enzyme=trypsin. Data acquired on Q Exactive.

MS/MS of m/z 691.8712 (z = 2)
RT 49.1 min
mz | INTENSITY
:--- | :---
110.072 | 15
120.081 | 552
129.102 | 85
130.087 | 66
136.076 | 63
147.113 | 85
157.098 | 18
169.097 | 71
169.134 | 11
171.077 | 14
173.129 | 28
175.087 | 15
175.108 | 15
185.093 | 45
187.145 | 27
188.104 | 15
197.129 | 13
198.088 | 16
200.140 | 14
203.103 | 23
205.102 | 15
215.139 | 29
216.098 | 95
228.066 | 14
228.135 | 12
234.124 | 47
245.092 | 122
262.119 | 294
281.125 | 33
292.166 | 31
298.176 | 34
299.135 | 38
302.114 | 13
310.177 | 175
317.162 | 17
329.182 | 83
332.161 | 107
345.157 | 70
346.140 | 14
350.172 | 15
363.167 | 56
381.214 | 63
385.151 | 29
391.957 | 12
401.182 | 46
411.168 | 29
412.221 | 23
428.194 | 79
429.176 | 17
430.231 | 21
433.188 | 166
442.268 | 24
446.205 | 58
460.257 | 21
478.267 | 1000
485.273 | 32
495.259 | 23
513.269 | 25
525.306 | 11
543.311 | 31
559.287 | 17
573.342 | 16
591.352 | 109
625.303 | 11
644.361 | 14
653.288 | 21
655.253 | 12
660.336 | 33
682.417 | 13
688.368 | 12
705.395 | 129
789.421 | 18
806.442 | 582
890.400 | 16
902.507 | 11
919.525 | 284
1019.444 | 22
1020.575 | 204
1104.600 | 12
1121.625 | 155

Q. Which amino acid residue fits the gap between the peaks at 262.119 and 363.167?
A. With a residue mass of 101.048, threonine (T) matches the gap of 101.048.

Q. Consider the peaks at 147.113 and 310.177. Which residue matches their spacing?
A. The two peaks differ by 163.064; this matches tyrosine (Y), residue mass 163.063.

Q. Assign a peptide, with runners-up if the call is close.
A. FNTTITNLPAYK
Conf.: 0.99

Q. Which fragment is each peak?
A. y(4) at 478.267, y(7) at 806.442, F immonium at 120.081, b(2) at 262.119, y(8) at 919.525, y(9) at 1020.575, y(2) at 310.177, y(10) at 1121.625, y(6) at 705.395, b(2)-NH3 at 245.092, y(5) at 591.352, internal-PAY at 332.161, internal-NT at 216.098, y(1)-H2O at 129.102, y(1) at 147.113, internal-ITN at 329.182, internal-PA at 169.097, b(3)-H2O at 345.157, y(1)-NH3 at 130.087, Y immonium at 136.076, y(3) at 381.214, b(4)-H2O at 446.205, b(3) at 363.167, a(2) at 234.124, internal-TT-H2O at 185.093, b(6)-H2O at 660.336, y(2)-H2O at 292.166, internal-TI at 215.139, internal-TI-CO at 187.145, internal-ITNL at 442.268, internal-TT at 203.103, y(4)-H2O at 460.257, internal-NTTI at 430.231, y(7)-NH3 at 789.421, b(5)-H2O at 559.287, internal-NT-H2O at 198.088, internal-NT-CO at 188.104, internal-TT-CO at 175.108, b(3)-NH3 at 346.140, internal-NL-CO at 200.140, internal-TI-H2O at 197.129, y(10)-NH3 at 1104.600, internal-NL at 228.135, y(6)-NH3 at 688.368, y(8)-NH3 at 902.507

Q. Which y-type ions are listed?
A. y1, y2, y3, y4, y5, y6, y7, y8, y9 and y10.

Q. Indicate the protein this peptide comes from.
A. Ribose/galactose/methyl galactoside import ATP-binding protein (mglA, A0A0B7GQP1, Treponema phagedenis), residues 352 to 363.

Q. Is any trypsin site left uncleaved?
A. No missed cleavages.